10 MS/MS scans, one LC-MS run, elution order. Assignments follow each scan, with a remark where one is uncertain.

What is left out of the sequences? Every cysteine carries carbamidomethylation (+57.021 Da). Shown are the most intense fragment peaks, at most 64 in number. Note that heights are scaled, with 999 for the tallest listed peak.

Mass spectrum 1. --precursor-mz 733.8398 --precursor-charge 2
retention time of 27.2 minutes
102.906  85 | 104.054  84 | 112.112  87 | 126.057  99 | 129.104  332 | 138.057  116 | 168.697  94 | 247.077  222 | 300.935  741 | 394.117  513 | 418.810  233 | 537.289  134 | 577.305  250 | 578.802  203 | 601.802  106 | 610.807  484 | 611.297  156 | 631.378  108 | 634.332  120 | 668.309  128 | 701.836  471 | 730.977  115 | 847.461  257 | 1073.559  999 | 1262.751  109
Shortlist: {"MDM(+15.99)PESEENLKK": "90%"}
Error: +15.1 ppm; Stretches of unproven order: P4-E5, S6-E7, E8-K12
Peaks accounted for: 631.378 -> y5, 847.461 -> y7, 1073.559 -> y9, 537.289 -> y9++, 610.807 -> y10++, 668.309 -> y11++, 247.077 -> b2, 394.117 -> b3, 129.104 -> y1-H2O, 578.802 -> y10-CH4SO++, 601.802 -> y10-H2O++, 701.836 -> precursor-CH4SO++, 104.054 -> M immonium

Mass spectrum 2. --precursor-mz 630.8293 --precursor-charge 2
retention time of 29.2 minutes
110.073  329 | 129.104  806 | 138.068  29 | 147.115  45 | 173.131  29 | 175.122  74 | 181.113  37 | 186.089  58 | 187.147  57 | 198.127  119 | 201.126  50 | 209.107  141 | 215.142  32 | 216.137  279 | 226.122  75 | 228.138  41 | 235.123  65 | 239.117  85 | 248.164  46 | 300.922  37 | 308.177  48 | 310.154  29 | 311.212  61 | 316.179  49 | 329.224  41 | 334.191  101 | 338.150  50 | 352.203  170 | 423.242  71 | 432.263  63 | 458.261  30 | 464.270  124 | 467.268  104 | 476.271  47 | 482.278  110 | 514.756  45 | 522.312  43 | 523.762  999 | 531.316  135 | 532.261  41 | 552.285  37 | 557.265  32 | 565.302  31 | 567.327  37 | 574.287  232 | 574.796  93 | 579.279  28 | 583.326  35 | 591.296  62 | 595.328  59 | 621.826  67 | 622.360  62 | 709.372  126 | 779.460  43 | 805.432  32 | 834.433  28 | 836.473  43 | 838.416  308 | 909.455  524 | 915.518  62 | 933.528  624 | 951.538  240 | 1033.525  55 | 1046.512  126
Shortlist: {"LTHAENYGSIR": "99%"}
Error: +14.4 ppm; Stretches of unproven order: G8-I10
Peaks accounted for: 175.122 -> y1, 432.263 -> y4, 595.328 -> y5, 709.372 -> y6, 838.416 -> y7, 909.455 -> y8, 1046.512 -> y9, 523.762 -> y9++, 574.287 -> y10++, 215.142 -> b2, 352.203 -> b3, 423.242 -> b4, 552.285 -> b5, 514.756 -> y9-H2O++, 334.191 -> b3-H2O, 187.147 -> a2, 621.826 -> precursor-H2O++, 173.131 -> int SI-CO, 181.113 -> int HA-CO, 201.126 -> int SI, 209.107 -> int HA, 239.117 -> int TH, 310.154 -> int THA, 338.150 -> int HAE, 110.073 -> H immonium

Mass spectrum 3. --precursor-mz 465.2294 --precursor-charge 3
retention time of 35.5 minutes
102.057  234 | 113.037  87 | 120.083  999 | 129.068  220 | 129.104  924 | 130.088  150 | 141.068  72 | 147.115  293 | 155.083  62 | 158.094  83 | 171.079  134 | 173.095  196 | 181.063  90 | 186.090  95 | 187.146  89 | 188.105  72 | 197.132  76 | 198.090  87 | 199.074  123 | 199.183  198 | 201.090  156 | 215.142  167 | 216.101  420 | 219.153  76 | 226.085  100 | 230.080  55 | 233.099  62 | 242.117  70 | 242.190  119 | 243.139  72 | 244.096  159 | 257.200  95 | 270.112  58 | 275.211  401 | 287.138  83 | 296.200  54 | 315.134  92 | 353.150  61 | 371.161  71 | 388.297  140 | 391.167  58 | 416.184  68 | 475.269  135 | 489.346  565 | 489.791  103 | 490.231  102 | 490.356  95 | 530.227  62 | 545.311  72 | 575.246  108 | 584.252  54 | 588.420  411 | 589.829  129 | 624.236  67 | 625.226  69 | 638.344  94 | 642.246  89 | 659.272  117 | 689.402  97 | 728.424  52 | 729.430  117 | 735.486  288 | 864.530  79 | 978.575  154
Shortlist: {"LIEMCEKPMDK": "65%", "TAEEAMEDELKK": "5%"}
Peaks accounted for, assuming the first: 147.115 -> y1, 490.231 -> y4, 584.252 -> y9++, 130.088 -> y1-NH3, 575.246 -> y9-H2O++, 199.183 -> a2

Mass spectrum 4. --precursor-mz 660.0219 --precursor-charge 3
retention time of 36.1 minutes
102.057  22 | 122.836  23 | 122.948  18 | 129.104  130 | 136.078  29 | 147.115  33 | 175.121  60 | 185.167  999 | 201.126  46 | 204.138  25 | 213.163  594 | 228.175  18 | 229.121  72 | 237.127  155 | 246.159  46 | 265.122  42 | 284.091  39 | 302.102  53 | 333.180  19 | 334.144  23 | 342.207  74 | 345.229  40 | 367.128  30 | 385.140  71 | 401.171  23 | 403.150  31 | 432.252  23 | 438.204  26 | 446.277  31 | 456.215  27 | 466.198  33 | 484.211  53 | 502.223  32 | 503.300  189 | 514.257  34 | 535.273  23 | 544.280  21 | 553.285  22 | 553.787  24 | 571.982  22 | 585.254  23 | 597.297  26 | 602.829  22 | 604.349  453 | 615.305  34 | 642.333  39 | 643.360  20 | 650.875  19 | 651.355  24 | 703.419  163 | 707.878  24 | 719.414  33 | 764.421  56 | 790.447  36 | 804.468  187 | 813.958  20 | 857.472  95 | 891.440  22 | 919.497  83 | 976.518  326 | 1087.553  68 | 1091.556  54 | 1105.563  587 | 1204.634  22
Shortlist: {"TYSVIEKETHASTATIAR": "90%"}
Error: +13.7 ppm; Stretches of unproven order: T1-Y2, K7-H10, S12-I16
Peaks accounted for: 175.121 -> y1, 246.159 -> y2, 719.414 -> y7, 790.447 -> y8, 643.360 -> y12++, 707.878 -> y13++, 764.421 -> y14++, 813.958 -> y15++, 857.472 -> y16++, 571.982 -> y16+++, 265.122 -> b2, 334.144 -> b3-H2O, 237.127 -> a2, 102.057 -> E immonium, 136.078 -> Y immonium
Apparently also in the isolation window: LVEGDTVTGTVAR, charge 2, m/z 659.36; its peaks: 213.163 -> b2, 342.207 -> b3, 345.229 -> y3, 446.277 -> y4, 503.300 -> y5, 514.257 -> b5, 604.349 -> y6, 615.305 -> b6, 703.419 -> y7, 804.468 -> y8, 919.497 -> y9, 976.518 -> y10, 1105.563 -> y11, 1204.634 -> y12

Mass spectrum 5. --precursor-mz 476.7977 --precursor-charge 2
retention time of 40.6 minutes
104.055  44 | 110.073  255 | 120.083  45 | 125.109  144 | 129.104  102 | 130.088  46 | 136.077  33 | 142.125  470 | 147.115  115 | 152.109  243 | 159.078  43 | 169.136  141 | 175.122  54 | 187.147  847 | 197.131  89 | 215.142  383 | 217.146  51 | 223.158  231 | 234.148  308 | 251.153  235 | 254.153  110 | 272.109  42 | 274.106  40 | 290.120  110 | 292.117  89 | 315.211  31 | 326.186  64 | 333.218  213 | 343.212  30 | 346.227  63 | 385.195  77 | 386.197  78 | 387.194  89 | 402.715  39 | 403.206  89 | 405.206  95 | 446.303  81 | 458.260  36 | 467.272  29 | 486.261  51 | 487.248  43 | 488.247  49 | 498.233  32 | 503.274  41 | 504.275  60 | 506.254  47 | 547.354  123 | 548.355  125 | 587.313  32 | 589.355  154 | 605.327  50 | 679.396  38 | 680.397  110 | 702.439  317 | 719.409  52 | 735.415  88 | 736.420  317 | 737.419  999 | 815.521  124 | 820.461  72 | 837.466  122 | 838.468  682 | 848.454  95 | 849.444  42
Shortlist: {"HLIFVPAR": "99%"}
Error: +16.2 ppm; Stretches of unproven order: F4-V5, P6-A7
Peaks accounted for: 175.122 -> y1, 343.212 -> y3, 589.355 -> y5, 702.439 -> y6, 815.521 -> y7, 251.153 -> b2, 326.186 -> y3-NH3, 346.227 -> b3-H2O, 223.158 -> a2, 110.073 -> H immonium, 120.083 -> F immonium
Apparently also in the isolation window: LTGMTLVSK, charge 2, m/z 475.28; its peaks: 147.115 -> y1, 215.142 -> b2, 234.148 -> y2, 333.218 -> y3, 403.206 -> b4, 446.303 -> y4, 547.354 -> y5, 735.415 -> y7

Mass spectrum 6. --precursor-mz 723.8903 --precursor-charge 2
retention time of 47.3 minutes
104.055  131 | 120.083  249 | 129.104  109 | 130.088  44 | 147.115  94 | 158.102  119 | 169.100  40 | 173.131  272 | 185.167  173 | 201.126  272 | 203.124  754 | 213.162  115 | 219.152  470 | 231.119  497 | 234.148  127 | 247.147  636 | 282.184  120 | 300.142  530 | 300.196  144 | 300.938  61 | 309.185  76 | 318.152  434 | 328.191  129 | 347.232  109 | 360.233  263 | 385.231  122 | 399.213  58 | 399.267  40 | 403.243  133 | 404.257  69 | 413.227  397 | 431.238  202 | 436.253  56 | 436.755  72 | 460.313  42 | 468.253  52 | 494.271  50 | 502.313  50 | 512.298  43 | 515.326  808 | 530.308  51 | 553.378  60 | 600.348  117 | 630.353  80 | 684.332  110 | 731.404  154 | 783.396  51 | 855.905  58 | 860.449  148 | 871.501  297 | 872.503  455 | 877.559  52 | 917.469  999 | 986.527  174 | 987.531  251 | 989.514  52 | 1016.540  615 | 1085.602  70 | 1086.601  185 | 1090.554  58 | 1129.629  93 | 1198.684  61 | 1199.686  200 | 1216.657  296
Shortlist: {"MVSIVGETDPALSK": "99%"}
Error: +15.5 ppm; Stretches of unproven order: M1-V2, P10-A11
Peaks accounted for: 147.115 -> y1, 234.148 -> y2, 347.232 -> y3, 515.326 -> y5, 630.353 -> y6, 731.404 -> y7, 860.449 -> y8, 917.469 -> y9, 1016.540 -> y10, 1129.629 -> y11, 1216.657 -> y12, 231.119 -> b2, 318.152 -> b3, 431.238 -> b4, 530.308 -> b5, 129.104 -> y1-H2O, 130.088 -> y1-NH3, 300.142 -> b3-H2O, 413.227 -> b4-H2O, 512.298 -> b5-H2O, 203.124 -> a2, 403.243 -> a4, 502.313 -> a5, 169.100 -> int PA, 173.131 -> int SI-CO, 185.167 -> int IV-CO, 201.126 -> int SI, 213.162 -> int IV, 282.184 -> int PAL, 300.196 -> int VSI, 399.267 -> int VSIV, 104.055 -> M immonium

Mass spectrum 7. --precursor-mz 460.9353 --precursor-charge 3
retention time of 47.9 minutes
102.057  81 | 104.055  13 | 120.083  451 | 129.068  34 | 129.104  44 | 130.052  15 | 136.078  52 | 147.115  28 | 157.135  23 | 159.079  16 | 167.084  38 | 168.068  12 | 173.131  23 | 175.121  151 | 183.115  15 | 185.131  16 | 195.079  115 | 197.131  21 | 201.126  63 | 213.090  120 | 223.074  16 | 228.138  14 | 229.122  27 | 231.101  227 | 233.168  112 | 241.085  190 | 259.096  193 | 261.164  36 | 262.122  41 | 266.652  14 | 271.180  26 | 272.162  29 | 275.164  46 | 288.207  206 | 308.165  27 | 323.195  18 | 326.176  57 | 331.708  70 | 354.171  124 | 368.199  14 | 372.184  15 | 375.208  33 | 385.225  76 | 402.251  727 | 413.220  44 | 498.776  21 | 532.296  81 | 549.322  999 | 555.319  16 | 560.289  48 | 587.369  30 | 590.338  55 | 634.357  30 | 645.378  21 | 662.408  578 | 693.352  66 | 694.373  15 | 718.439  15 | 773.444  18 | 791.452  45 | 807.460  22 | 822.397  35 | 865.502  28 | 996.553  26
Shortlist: {"ISAIMFKPAFQK": "90%"}
Error: +14.9 ppm; Stretches of unproven order: P8-Q11
Peaks accounted for: 147.115 -> y1, 590.338 -> y5, 718.439 -> y6, 865.502 -> y7, 996.553 -> y8, 498.776 -> y8++, 555.319 -> y9++, 634.357 -> y11++, 201.126 -> b2, 272.162 -> b3, 791.452 -> b7, 129.104 -> y1-H2O, 183.115 -> b2-H2O, 773.444 -> b7-H2O, 173.131 -> a2, 104.055 -> M immonium, 120.083 -> F immonium
Apparently also in the isolation window: EELFNLR, charge 2, m/z 460.75; its peaks: 175.121 -> y1, 259.096 -> b2, 288.207 -> y2, 372.184 -> b3, 402.251 -> y3, 549.322 -> y4, 662.408 -> y5

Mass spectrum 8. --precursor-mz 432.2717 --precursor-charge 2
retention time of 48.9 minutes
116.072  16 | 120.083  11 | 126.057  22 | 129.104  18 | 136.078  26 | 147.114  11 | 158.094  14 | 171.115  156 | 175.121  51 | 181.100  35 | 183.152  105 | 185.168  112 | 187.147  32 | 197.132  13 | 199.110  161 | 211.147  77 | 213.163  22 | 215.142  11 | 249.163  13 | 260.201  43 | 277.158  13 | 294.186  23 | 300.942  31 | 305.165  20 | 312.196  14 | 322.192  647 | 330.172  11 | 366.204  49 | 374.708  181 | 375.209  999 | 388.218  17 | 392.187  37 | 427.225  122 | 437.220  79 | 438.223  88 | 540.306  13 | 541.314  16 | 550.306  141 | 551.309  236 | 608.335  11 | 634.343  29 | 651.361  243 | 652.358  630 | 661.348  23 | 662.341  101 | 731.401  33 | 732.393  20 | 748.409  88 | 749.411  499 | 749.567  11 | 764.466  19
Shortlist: {"VIYLDLK": "90%"}
Error: +14.4 ppm; Stretches of unproven order: Y3-D5
Peaks accounted for: 147.114 -> y1, 260.201 -> y2, 764.466 -> y6, 213.163 -> b2, 129.104 -> y1-H2O, 185.168 -> a2, 136.078 -> Y immonium

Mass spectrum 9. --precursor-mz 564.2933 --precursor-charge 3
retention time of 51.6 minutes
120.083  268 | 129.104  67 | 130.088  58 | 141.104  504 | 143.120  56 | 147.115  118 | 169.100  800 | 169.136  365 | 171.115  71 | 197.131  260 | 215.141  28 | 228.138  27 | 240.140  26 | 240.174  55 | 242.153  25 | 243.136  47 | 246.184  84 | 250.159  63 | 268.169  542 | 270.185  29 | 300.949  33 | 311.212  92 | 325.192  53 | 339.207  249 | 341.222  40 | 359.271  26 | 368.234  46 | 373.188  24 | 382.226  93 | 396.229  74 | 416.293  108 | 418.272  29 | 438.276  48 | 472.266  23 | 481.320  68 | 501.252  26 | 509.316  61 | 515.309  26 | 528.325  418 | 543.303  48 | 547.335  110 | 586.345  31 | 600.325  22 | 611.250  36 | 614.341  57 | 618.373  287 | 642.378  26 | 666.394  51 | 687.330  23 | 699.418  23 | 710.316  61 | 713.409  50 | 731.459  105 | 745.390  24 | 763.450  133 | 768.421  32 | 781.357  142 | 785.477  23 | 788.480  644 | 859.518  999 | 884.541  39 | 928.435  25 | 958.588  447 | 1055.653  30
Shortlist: {"SVDHGDVAFPTFSLAK": "90%"}
Error: +12.9 ppm; Stretches of unproven order: S1-D6, T11-F12, S13-A15
Peaks accounted for: 147.115 -> y1, 418.272 -> y4, 666.394 -> y6, 763.450 -> y7, 382.226 -> y7++, 611.250 -> b6, 710.316 -> b7, 781.357 -> b8, 928.435 -> b9, 129.104 -> y1-H2O, 130.088 -> y1-NH3, 547.335 -> y5-H2O, 169.100 -> b2-H2O, 120.083 -> F immonium

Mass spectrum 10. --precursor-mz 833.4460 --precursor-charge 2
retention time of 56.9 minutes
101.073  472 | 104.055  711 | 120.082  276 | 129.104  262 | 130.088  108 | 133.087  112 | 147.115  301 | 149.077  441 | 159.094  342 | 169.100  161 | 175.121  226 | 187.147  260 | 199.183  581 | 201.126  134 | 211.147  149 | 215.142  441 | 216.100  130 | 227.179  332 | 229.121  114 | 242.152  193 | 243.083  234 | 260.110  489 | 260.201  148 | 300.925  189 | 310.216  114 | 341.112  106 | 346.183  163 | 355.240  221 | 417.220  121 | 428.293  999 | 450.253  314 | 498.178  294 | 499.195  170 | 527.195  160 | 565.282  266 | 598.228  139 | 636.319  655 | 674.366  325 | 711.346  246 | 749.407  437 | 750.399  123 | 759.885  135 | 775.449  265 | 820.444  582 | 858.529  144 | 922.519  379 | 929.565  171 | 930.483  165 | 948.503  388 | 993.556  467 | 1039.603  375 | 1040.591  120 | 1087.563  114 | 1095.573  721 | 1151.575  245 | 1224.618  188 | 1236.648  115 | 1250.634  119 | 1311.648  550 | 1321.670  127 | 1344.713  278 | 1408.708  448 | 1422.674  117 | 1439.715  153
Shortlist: {"LLQSEFQAIADFQR": "99%"}
Error: +15.1 ppm; Stretches of unproven order: F12-Q13
Peaks accounted for: 175.121 -> y1, 450.253 -> y3, 565.282 -> y4, 636.319 -> y5, 749.407 -> y6, 820.444 -> y7, 948.503 -> y8, 1095.573 -> y9, 1224.618 -> y10, 1311.648 -> y11, 1439.715 -> y12, 227.179 -> b2, 355.240 -> b3, 1422.674 -> y12-NH3, 199.183 -> a2, 101.073 -> Q immonium, 120.082 -> F immonium

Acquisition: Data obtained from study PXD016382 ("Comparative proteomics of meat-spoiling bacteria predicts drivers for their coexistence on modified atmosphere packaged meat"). Proteolytic enzyme: trypsin. Fragment spectra were generated by HCD and measured on Q Exactive HF-X.